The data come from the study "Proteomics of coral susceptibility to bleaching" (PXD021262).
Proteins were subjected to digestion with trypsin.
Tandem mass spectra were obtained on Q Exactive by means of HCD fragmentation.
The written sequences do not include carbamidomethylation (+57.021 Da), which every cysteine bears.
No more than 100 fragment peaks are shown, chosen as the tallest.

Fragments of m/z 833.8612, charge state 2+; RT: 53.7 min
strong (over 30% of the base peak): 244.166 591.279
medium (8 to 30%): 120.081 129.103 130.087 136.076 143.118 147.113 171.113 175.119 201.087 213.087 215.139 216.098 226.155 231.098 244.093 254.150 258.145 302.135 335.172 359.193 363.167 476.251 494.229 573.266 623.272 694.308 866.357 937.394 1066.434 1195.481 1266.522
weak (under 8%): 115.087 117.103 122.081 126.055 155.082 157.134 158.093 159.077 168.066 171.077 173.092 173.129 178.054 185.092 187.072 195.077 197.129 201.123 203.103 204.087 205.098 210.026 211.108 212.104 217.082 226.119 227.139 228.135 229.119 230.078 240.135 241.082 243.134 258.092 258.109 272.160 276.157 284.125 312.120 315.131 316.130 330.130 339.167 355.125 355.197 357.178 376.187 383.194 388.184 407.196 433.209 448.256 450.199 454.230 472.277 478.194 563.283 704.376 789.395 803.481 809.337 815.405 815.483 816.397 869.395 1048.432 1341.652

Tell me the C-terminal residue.
Residue: lysine (K).

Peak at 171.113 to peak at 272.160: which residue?
Gap of 101.047 observed, consistent with residue mass 101.048 for threonine (T).

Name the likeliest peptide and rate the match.
GLTEAEEAGDAESMEK [99%]

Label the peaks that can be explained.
{"a3": 244.166, "y1-H2O": 129.103, "y8": 866.357, "y4": 494.229, "a2": 143.118, "y6": 694.308, "b2": 171.113, "y1": 147.113, "y9": 937.394, "b3-H2O": 254.150, "y10": 1066.434, "y11": 1195.481, "y12": 1266.522, "y1-NH3": 130.087, "internal-AGD": 244.093, "internal-TEA": 302.135, "y2-H2O": 258.145, "y5": 623.272, "y10-H2O": 1048.432, "y3": 407.196, "b3": 272.160, "b4-H2O": 383.194, "y2": 276.157, "b5-H2O": 454.230, "internal-EAG": 258.109, "internal-AGDA": 315.131, "internal-TEA-H2O": 284.125, "internal-EAE": 330.130, "y7": 809.337, "internal-EAE-H2O": 312.120}